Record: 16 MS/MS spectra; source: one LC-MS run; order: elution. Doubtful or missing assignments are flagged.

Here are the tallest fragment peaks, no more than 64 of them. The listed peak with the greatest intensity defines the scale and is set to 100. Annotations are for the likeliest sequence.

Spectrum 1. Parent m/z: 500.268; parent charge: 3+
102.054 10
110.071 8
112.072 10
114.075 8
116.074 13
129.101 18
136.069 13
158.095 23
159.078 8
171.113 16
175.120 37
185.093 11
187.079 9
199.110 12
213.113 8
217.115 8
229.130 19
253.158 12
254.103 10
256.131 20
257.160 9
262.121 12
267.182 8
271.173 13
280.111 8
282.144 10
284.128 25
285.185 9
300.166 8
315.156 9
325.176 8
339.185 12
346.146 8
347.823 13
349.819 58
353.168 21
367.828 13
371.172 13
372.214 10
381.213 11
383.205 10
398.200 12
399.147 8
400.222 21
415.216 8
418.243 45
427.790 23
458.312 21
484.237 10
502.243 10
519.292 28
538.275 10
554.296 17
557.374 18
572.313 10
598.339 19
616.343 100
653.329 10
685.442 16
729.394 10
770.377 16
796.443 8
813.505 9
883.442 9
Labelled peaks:
y1-NH3: 158.095
y1: 175.120
y2-NH3: 229.130
b3-H2O: 267.182
internal PGE: 284.128
y3-NH3: 300.166
b4: 400.222
y4: 418.243
y5: 519.292
b6: 554.296
y6-H2O: 598.339
y6: 616.343
b8: 770.377
Putative peptide: GKVDPGESIPTTAAR
Certainty: firm
Modified residues: none
Bond coverage: 7 of 14
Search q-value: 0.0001
Protein's organism: Corynebacterium glutamicum

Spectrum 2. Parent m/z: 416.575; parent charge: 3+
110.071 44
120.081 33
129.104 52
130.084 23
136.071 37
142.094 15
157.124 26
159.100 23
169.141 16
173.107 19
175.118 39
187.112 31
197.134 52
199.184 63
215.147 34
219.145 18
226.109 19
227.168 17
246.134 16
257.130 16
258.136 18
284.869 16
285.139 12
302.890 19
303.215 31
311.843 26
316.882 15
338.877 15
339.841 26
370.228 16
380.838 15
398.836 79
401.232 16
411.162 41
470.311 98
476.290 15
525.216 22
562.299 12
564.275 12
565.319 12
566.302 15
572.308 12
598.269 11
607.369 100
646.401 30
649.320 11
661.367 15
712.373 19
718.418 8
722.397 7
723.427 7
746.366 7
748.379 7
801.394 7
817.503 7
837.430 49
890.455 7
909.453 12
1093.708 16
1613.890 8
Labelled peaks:
imm. H: 110.071
y1: 175.118
a2: 199.184
y4: 470.311
y5: 607.369
y6: 722.397
y7: 837.430
y8-H2O: 890.455
Putative peptide: ILLADDHPVVR
Certainty: firm
Modified residues: none
Bond coverage: 5 of 10
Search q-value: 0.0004
Protein's organism: Corynebacterium glutamicum

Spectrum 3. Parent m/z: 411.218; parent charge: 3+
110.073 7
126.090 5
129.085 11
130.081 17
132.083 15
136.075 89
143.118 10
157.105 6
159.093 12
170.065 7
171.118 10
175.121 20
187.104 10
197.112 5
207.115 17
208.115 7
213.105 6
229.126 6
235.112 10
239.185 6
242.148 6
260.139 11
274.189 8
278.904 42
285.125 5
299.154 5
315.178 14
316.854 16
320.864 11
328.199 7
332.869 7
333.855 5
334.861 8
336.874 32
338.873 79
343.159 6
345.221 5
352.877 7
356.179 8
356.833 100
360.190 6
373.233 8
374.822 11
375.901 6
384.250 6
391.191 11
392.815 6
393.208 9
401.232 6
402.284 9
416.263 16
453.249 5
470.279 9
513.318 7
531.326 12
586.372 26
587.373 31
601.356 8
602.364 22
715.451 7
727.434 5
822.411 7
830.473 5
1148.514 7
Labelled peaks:
y2-NH3++: 129.085
imm. W: 159.093
y1: 175.121
a2: 260.139
y2: 274.189
y3: 402.284
y4-H2O: 513.318
y4: 531.326
y5: 602.364
y6: 715.451
y7: 830.473
Putative peptide: TWNDLAEKVR
Certainty: good
Modified residues: none
Bond coverage: 7 of 9
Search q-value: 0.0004
Protein's organism: Corynebacterium glutamicum

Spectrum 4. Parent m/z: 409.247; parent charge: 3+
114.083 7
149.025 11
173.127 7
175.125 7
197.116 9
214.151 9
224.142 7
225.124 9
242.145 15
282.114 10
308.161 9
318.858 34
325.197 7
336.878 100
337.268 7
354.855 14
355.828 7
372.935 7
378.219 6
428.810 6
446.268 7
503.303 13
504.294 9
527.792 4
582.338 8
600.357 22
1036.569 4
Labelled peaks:
a2: 214.151
b2-H2O: 224.142
b2-NH3: 225.124
b2: 242.145
y4: 446.268
y5: 503.303
y6-H2O: 582.338
y6: 600.357
Putative peptide: QITAIVPGSLAR
Certainty: good
Modified residues: none
Bond coverage: 4 of 11
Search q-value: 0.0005
Protein's organism: Corynebacterium glutamicum

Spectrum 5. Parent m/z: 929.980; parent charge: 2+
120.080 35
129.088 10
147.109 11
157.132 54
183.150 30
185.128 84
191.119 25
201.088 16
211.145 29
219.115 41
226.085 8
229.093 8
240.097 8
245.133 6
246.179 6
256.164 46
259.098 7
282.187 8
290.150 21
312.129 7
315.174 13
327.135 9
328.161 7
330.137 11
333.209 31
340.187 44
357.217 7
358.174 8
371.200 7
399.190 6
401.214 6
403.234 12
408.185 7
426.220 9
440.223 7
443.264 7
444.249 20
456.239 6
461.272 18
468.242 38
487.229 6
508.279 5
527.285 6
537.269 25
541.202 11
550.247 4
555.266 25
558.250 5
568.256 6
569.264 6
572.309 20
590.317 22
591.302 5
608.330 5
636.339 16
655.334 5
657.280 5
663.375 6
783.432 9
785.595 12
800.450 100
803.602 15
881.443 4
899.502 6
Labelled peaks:
imm. F: 120.080
a2: 157.132
internal PI-CO: 183.150
b2: 185.128
internal AE: 201.088
internal PI: 211.145
internal NN: 229.093
y2: 246.179
b3: 256.164
internal AFA: 290.150
internal NNV: 328.161
y3: 333.209
internal PIE: 340.187
b4: 403.234
y4-H2O: 443.264
y4-NH3: 444.249
y4: 461.272
internal PIEQ: 468.242
y5-H2O: 572.309
y5: 590.317
y7-NH3: 783.432
y7: 800.450
y8: 899.502
Putative peptide: AIAFAEENNVPIEQSVK
Certainty: firm
Modified residues: none
Bond coverage: 9 of 16
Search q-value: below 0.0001
Protein's organism: Corynebacterium glutamicum

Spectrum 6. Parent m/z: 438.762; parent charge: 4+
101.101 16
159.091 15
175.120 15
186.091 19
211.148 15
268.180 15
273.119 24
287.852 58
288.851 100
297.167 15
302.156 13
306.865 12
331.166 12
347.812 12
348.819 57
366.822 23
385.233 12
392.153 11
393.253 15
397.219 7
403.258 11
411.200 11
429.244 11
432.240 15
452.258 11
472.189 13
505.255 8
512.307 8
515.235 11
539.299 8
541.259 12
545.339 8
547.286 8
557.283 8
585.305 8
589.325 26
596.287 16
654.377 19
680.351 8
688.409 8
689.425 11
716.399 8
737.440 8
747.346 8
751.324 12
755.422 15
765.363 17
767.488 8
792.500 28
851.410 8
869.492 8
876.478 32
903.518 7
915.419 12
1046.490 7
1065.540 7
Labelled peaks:
b3: 331.166
y8-H2O++: 385.233
y6: 589.325
b6: 654.377
y7: 688.409
Putative peptide: SKDLPLITPVVVSNAAK
Certainty: good
Modified residues: none
Bond coverage: 4 of 16
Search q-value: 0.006
Protein's organism: Corynebacterium glutamicum

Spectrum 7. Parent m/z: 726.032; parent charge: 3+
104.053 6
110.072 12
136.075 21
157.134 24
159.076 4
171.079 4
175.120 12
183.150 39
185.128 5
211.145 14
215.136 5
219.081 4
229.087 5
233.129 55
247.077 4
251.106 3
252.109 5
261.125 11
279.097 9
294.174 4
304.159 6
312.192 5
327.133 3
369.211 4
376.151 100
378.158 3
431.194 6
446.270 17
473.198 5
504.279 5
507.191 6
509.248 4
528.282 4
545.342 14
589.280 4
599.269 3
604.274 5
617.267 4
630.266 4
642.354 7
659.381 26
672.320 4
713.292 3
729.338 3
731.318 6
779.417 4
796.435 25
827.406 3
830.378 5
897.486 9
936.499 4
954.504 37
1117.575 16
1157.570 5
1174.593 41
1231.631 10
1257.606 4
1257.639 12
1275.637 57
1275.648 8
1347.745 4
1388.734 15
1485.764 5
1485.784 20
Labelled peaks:
imm. M: 104.053
imm. H: 110.072
imm. Y: 136.075
a2: 157.134
internal TG: 159.076
y1: 175.120
internal IP-CO: 183.150
b2: 185.128
internal IP: 211.145
internal IT: 215.136
internal PY-CO: 233.129
internal HN: 252.109
internal PY: 261.125
internal YD: 279.097
internal PIT: 312.192
internal PITG: 369.211
internal PYD: 376.151
y4: 446.270
internal PYDM: 507.191
y5: 545.342
y6-NH3: 642.354
y6: 659.381
y7-NH3: 779.417
y7: 796.435
y8: 897.486
y9-H2O: 936.499
y9: 954.504
y10: 1117.575
y11-NH3: 1157.570
y11: 1174.593
y12-H2O: 1257.639
y12: 1275.648
y13: 1388.734
y14: 1485.784
Putative peptide: AIPYDMPITGYGTHNVGTLR
Certainty: firm
Modified residues: none
Bond coverage: 13 of 19
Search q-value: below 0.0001
Protein's organism: Corynebacterium glutamicum

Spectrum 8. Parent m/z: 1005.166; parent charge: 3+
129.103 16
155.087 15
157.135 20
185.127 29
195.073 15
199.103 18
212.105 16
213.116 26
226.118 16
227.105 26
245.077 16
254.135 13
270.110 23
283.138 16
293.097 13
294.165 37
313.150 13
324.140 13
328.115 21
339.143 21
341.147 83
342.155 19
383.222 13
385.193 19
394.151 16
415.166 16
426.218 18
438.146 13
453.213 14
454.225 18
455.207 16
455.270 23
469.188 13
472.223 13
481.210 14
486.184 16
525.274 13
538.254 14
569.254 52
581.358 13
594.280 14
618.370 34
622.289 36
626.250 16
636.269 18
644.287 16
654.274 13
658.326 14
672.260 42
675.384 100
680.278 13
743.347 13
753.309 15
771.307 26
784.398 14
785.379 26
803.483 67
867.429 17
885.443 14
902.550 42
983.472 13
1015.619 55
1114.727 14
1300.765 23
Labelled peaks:
y1-H2O: 129.103
a2: 157.135
b2: 185.127
internal PDG: 270.110
internal NPE: 341.147
internal PDGSE: 486.184
b5: 525.274
y5: 618.370
b6-NH3: 622.289
y6: 675.384
y7: 803.483
b8: 867.429
y8: 902.550
y9: 1015.619
y12: 1300.765
Putative peptide: IANPENLDETMPDGSEGEVLVKGPQVFK
Certainty: good
Modified residues: none
Bond coverage: 9 of 27
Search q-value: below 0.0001
Protein's organism: Corynebacterium glutamicum

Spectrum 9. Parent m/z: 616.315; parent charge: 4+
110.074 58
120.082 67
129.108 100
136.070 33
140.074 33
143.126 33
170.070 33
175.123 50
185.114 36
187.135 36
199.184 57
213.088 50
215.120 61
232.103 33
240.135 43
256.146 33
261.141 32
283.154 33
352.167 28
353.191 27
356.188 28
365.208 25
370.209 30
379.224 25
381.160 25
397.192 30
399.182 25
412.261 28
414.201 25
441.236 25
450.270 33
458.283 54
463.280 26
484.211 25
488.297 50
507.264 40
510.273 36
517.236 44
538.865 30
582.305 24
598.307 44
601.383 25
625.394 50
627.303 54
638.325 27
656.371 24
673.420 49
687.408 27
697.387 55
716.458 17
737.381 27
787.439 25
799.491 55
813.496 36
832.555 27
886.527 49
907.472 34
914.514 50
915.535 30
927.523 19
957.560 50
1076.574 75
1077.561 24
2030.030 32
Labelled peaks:
imm. F: 120.082
y1: 175.123
b2-NH3: 213.088
y4: 488.297
y5: 601.383
y7: 787.439
y8: 886.527
y16-H2O++: 907.472
y9: 957.560
Putative peptide: TQGSKEVFTDPWEAVDALKQGR
Certainty: tentative

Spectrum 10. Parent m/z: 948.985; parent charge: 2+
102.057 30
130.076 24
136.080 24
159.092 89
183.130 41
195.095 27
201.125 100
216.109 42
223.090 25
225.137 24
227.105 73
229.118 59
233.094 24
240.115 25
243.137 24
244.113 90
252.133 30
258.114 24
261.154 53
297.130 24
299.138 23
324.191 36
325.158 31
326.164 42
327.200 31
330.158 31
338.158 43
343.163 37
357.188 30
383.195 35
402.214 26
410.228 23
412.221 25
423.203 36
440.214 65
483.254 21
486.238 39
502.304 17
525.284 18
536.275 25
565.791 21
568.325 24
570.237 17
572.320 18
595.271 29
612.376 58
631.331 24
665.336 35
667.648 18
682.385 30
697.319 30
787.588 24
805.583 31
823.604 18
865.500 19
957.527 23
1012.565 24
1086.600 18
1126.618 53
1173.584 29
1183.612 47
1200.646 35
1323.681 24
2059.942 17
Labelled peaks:
imm. W: 159.092
a2: 201.125
b2: 229.118
b3-H2O: 324.191
y5: 502.304
y6: 631.331
y9: 957.527
y10: 1086.600
y11: 1183.612
Putative peptide: EVLGWEPEVNIEQGVAK
Certainty: good
Modified residues: none
Bond coverage: 6 of 16
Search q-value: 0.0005
Protein's organism: Corynebacterium glutamicum

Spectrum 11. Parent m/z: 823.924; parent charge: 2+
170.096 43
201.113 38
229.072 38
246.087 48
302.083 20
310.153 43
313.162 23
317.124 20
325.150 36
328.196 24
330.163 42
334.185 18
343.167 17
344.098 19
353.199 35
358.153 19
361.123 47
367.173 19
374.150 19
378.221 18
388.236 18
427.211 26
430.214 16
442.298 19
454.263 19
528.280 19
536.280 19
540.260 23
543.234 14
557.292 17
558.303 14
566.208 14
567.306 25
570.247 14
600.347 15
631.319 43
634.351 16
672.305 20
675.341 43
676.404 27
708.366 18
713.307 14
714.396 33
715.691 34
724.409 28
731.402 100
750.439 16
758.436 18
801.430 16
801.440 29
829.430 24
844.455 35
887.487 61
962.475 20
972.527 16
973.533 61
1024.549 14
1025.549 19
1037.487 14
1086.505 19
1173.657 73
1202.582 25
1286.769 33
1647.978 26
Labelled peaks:
b2: 246.087
internal SLE: 330.163
b3-NH3: 344.098
b3: 361.123
b5-H2O: 543.234
internal PTATSV: 557.292
y6: 634.351
y7: 731.402
y9: 973.533
y11: 1173.657
Putative peptide: NMDISLEIPTATSVR
Certainty: good
Modified residues: none
Bond coverage: 6 of 14
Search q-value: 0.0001
Protein's organism: Corynebacterium glutamicum

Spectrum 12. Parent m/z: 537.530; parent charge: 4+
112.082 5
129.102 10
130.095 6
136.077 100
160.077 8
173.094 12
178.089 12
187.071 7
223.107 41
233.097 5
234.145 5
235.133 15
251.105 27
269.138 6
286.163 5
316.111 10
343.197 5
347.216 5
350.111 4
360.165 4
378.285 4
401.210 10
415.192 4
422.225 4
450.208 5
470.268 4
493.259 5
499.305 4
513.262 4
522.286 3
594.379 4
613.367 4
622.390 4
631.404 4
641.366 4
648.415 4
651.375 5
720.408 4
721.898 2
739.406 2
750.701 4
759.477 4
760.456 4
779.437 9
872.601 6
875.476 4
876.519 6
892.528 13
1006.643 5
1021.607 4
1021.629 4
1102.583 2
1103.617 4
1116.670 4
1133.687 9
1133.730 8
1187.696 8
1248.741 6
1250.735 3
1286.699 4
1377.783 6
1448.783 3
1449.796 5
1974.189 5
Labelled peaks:
y1-H2O: 129.102
imm. Y: 136.077
internal AD: 187.071
a2: 223.107
y2: 234.145
b2: 251.105
y6: 779.437
y7: 892.528
y9-NH3: 1116.670
y9: 1133.687
y10: 1248.741
y11: 1377.783
y12: 1448.783
Putative peptide: SYADYVAEDIKIREFLSK
Certainty: good
Modified residues: none
Bond coverage: 8 of 17
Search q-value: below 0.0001
Protein's organism: Corynebacterium glutamicum

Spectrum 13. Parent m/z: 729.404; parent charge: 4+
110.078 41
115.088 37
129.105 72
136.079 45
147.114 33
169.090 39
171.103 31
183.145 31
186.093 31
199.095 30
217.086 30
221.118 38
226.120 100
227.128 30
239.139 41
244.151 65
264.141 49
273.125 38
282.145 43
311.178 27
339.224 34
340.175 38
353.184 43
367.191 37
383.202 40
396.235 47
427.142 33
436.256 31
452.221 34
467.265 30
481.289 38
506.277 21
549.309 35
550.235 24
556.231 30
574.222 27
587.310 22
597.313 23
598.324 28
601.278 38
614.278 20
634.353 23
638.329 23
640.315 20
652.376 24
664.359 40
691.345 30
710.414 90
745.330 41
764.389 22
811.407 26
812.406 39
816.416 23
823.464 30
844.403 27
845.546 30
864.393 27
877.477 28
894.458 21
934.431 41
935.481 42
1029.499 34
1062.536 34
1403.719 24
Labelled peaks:
y1: 147.114
y7: 710.414
a9: 816.416
b9: 844.403
b11: 1029.499
Putative peptide: TKAGDNSAVGQVPTTAPIGVGLGLPQIGAPK
Certainty: tentative

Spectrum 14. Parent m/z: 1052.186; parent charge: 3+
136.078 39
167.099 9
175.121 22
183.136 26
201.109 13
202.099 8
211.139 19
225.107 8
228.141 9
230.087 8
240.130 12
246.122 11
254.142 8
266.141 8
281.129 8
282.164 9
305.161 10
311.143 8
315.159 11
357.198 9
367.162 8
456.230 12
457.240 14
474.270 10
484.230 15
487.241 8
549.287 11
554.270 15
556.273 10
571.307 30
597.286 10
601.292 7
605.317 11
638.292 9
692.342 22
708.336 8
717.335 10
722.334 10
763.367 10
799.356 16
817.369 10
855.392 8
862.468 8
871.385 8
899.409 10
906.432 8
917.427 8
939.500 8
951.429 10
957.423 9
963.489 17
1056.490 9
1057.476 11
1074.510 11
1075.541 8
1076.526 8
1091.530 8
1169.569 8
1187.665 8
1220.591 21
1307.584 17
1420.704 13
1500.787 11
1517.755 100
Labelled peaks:
imm. Y: 136.078
y1: 175.121
y4-NH3: 457.240
y4: 474.270
b5-H2O: 597.286
y5: 605.317
y6: 692.342
b13-H2O++: 717.335
b7-H2O: 799.356
b7: 817.369
b8-NH3: 899.409
y9: 963.489
b10-H2O: 1056.490
b10-NH3: 1057.476
b10: 1074.510
y20-H2O++: 1075.541
b11-H2O: 1169.569
y11: 1220.591
y13: 1420.704
y14: 1517.755
Putative peptide: EVEKEDSVASLYTSVPLSQETGISMIGER
Certainty: good
Modified residues: none
Bond coverage: 10 of 28
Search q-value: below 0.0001
Protein's organism: Corynebacterium glutamicum

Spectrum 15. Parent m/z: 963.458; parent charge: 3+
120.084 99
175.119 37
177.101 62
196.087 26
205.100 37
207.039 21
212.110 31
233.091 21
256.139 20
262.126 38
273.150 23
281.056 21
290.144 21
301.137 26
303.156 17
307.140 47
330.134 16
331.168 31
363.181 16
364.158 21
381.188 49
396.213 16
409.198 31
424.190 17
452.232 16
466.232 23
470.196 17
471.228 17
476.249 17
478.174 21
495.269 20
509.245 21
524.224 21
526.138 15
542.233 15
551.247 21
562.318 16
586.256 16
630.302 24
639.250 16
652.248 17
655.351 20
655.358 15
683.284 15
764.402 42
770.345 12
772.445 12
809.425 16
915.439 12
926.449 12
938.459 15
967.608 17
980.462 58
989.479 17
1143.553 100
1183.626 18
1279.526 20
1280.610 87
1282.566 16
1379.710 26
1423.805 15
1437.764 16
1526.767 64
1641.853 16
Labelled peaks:
imm. F: 120.084
y1: 175.119
a2: 177.101
b2: 205.100
y7: 764.402
y9: 980.462
b19-H2O++: 989.479
y10: 1143.553
y11: 1280.610
y13: 1526.767
Putative peptide: GFGFIAPNDGSADLFVHYSEIQGSGFR
Certainty: good
Modified residues: none
Bond coverage: 7 of 26
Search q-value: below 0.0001
Protein's organism: Corynebacterium glutamicum

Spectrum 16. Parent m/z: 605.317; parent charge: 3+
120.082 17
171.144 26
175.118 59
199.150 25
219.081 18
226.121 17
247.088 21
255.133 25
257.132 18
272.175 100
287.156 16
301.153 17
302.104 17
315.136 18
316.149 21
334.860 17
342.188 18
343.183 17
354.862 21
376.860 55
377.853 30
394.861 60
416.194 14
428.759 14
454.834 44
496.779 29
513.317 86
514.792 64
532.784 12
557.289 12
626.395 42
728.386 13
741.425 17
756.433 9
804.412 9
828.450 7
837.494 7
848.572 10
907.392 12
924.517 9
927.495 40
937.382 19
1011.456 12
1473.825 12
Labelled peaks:
y1: 175.118
b3: 316.149
y4: 513.317
y5: 626.395
y6: 741.425
y8: 927.495
Putative peptide: SDLIDMLVGEDLPQLR
Certainty: good
Modified residues: none
Bond coverage: 6 of 15
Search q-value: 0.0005
Protein's organism: Corynebacterium glutamicum

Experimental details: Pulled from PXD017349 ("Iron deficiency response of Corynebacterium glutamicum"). Origin (species): Corynebacterium glutamicum ATCC 13032. The study examines how the soil bacterium Corynebacterium glutamicum adjusts its proteome to iron limitation during growth in glucose minimal medium. Wild-type cells were grown with regular (36 µM) or low (1 µM) iron in biological triplicates, with technical replicates, and harvested in late exponential phase. They were analysed by shotgun nanoLC-MS/MS and SWATH-MS quantification. enzyme=trypsin. Mass spectrometer: TripleTOF 6600.